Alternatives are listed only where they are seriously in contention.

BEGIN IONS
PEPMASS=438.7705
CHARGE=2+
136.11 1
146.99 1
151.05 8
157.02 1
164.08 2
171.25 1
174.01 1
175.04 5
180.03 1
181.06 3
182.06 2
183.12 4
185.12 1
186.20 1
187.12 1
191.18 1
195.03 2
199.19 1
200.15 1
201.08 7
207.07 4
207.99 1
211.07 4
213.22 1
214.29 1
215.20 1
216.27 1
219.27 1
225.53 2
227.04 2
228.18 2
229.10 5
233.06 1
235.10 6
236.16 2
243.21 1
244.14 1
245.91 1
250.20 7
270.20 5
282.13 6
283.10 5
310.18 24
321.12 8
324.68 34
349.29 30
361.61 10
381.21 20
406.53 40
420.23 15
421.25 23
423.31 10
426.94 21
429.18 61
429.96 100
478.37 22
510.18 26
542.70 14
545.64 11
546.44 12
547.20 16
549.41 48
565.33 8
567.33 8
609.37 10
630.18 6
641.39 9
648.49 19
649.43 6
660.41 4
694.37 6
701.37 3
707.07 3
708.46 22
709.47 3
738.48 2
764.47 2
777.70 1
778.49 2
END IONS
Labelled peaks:
151.05  y_1
250.20  y_2
349.29  y_3
478.37  y_4
549.41  y_5
648.49  y_6
324.68  y_6++
229.10  b_2
211.07  b_2-H2O
310.18  b_3-H2O
381.21  b_4-H2O
510.18  b_5-H2O
609.37  b_6-H2O
708.46  b_7-H2O
201.08  a_2
429.96  parent-H2O++
649.43  y_6 M+1
709.47  b_7-H2O M+1
ID: EVVAEVVK[+4.0251]
Probability correct: 99%
Error: -0.2 ppm
Intensity explained: 51%
Cleavages seen: 6 of 7
Source protein: H/ACA ribonucleoprotein complex subunit DKC1 (DKC1, O60832)
Organism: Homo sapiens
Precursor neutral mass: 875.526 Da
Order not fixed by the main ion series: E1-V2

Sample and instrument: Source organism: Homo sapiens. Affinity purification of GFP-tagged H/ACA RNP proteins (NAF1, NHP2, GAR1) from inducible HEK293 cells with SILAC labelling against control cells without the tagged protein. The aim is to map the interactome and the assembly intermediates of box H/ACA RNPs. Conditions of this sample: strain: Flp-In T-REx 293; material: cells; time: 3 h induction. Proteolysis: trypsin. The instrument used was LTQ Orbitrap Elite. Low-resolution MS/MS; allow 0.5 m/z on fragment masses.